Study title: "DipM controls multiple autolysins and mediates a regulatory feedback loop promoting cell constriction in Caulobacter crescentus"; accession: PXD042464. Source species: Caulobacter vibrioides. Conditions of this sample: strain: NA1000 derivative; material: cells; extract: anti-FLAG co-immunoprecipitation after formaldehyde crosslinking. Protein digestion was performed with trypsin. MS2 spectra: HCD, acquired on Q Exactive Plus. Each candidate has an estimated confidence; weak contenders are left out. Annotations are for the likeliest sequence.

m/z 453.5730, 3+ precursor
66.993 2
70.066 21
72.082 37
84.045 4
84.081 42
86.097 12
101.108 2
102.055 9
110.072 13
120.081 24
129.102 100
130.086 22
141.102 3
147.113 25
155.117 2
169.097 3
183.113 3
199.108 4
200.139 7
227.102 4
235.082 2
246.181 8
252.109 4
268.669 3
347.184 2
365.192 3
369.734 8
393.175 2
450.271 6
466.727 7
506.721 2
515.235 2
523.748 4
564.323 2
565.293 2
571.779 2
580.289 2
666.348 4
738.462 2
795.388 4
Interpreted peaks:
| m/z | ion |
|---|---|
| 129.102 | y1-H2O |
| 84.081 | imm K-NH3 |
| 72.082 | imm V |
| 147.113 | y1 |
| 120.081 | imm F |
| 130.086 | y1-NH3 |
| 110.072 | imm H |
| 86.097 | imm L/I |
| 102.055 | imm E |
| 246.181 | y2 |
| 466.727 | y8(2+) |
| 200.139 | b2 |
| 450.271 | y4 |
| 666.348 | y6 |
| 252.109 | internal-NH |
| 84.045 | imm E-H2O |
| 523.748 | y9(2+) |
| 795.388 | y7 |
| 183.113 | b2-NH3 |
| 365.192 | internal-INH |
| 515.235 | y9-NH3(2+) |
| 565.293 | y5 |
| 580.289 | y10(2+) |
| 101.108 | imm K |
| 564.323 | b5 |
| 347.184 | b6(2+) |
| 571.779 | y10-NH3(2+) |
Hits:
* AKINHETDGFVK | secure
Modified residues: none
Elemental formula: C60H95N17O19
Calculated monoisotopic mass: 1357.6990 Da
Explained intensity: 86%
Bond coverage: 9 of 11
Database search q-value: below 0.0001
Protein: Dihydrolipoyl dehydrogenase (CCNA_00346, A0A0H3C3C8)
Precursor neutral mass: 1357.697 Da